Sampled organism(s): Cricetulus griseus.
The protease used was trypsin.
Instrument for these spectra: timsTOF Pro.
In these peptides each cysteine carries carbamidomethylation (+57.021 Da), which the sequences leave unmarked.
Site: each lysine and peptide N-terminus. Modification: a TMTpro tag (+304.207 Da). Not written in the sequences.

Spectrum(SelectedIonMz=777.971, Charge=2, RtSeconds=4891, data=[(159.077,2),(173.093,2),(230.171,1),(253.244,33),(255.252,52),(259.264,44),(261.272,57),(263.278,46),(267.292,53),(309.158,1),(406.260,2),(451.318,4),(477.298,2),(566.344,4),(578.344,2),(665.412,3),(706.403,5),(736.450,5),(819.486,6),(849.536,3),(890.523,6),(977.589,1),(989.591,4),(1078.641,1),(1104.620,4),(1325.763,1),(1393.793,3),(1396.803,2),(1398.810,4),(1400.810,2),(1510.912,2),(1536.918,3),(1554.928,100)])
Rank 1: TATQLAVDK (prob. 90%)
Mods: only the fixed ones
Calculated mass: 1553.9274 Da
Intensity explained: 33%
Backbone bonds with an ion: 8 of 8
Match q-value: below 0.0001
Residues whose order the peaks leave open: none
Annotated peaks:
1554.928 parent
890.523 b6
819.486 b5
706.403 b4
736.450 y4
1104.620 b8
451.318 y1
989.591 b7
566.344 y2
665.412 y3
849.536 y5
578.344 b3
406.260 b1
477.298 b2
1078.641 y7
977.589 y6